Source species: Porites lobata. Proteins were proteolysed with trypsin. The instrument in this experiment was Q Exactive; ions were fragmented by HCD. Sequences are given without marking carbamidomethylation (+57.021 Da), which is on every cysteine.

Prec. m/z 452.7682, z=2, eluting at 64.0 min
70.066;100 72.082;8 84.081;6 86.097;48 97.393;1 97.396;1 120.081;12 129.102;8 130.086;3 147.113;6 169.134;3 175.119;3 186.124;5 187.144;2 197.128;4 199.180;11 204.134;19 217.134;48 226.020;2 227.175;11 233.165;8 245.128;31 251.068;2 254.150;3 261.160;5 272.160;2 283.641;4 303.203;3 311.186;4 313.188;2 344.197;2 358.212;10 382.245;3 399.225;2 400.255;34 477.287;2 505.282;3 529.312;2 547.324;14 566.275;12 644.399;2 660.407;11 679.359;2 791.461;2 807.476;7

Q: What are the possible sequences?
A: PFIFPVGK
Match confidence: secure

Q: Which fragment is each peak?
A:
* 70.066 = immonium P
* 86.097 = immonium L/I
* 217.134 = a2
* 400.255 = y4
* 245.128 = b2
* 204.134 = y2
* 547.324 = y5
* 120.081 = immonium F
* 660.407 = y6
* 358.212 = b3
* 129.102 = y1-H2O
* 72.082 = immonium V
* 233.165 = internal FI-CO
* 807.476 = y7
* 147.113 = y1
* 84.081 = immonium K-NH3
* 261.160 = internal FI
* 186.124 = y2-H2O
* 197.128 = internal PV
* 505.282 = b4
* 130.086 = y1-NH3
* 254.150 = internal PVG
* 169.134 = internal PV-CO
* 382.245 = y4-H2O
* 303.203 = y3
* 344.197 = internal FPV
* 477.287 = a4

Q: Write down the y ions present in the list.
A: y1, y2, y3, y4, y5, y6 and y7.

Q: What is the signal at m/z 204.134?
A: Ion y2 is the peak at m/z 204.134: the last 2 residues (GK), charge 1+.

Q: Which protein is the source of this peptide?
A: peptidylprolyl isomerase (PLOB_00029504, A0ABN8NUM5), residues 184 to 191.

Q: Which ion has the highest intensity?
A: m/z 70.066 is identified as immonium P, representing the immonium ion of proline.